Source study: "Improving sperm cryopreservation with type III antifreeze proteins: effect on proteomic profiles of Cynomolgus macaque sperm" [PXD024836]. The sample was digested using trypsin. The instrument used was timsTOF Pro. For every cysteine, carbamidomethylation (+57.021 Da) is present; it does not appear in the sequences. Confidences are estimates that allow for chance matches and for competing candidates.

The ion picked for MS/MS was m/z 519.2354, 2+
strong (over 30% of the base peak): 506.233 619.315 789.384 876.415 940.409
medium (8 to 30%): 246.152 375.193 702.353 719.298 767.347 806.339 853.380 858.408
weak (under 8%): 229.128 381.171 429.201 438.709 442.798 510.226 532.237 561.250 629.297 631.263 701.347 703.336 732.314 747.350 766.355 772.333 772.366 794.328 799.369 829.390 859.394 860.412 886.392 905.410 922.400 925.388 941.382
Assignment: PSSM[Oxidation]LMEAR 0.99
Molecular formula: C41H72N12O15S2
Mass error: -11.5 ppm
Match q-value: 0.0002
Observed mass: 1036.456 Da
Fragment ions: 876.42 [y8-CH4SO+], 789.38 [y7-CH4SO+], 619.32 [y5+], 940.41 [y8+], 506.23 [y4+], 702.35 [y6-CH4SO+], 853.38 [y7+], 375.19 [y3+], 246.15 [y2+], 766.36 [y6+], 510.23 [parent-H2O++], 922.40 [y8-H2O+], 532.24 [b5+], 229.13 [y2-NH3+]